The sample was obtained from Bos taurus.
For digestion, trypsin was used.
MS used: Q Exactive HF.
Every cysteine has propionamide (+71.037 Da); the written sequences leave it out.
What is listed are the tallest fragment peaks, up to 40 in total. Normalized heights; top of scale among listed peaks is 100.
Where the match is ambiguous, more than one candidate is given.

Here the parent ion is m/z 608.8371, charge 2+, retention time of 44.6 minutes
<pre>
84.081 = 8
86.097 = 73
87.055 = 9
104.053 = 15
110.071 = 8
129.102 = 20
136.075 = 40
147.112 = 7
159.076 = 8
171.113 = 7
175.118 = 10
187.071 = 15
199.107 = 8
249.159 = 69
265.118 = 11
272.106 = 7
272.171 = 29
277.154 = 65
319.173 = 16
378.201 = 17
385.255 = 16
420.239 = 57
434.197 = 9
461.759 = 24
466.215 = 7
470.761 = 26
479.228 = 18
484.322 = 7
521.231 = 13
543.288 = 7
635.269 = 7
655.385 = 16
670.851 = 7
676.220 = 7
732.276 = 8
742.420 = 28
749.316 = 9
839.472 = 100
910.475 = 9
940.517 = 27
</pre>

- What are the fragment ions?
  86.097 is imm(L/I), 87.055 is imm(N), 136.075 is imm(Y), 171.113 is int TP-CO, 175.118 is y1, 199.107 is int TP, 249.159 is a2, 265.118 is int YT, 272.171 is y2, 277.154 is b2, 378.201 is b3, 385.255 is y3, 420.239 is y8++, 461.759 is y9-H2O++, 470.761 is y9++, 484.322 is y4, 543.288 is y10-H2O++, 655.385 is y6, 742.420 is y7, 839.472 is y8, 940.517 is y9

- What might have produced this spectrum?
    LYTPSGNVIPR - almost certain

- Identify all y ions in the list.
  y1, y2, y3, y4, y6, y7, y8 and y9.

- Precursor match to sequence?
  That is an error of -1.3 ppm, since the calculated m/z is 608.8379.

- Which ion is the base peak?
  m/z 839.472 = y8; the last 8 residues (PSGNVIPR), charge 1+.

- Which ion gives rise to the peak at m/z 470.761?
  At m/z 470.761: y9++, corresponding to the last 9 residues (TPSGNVIPR), charge 2+.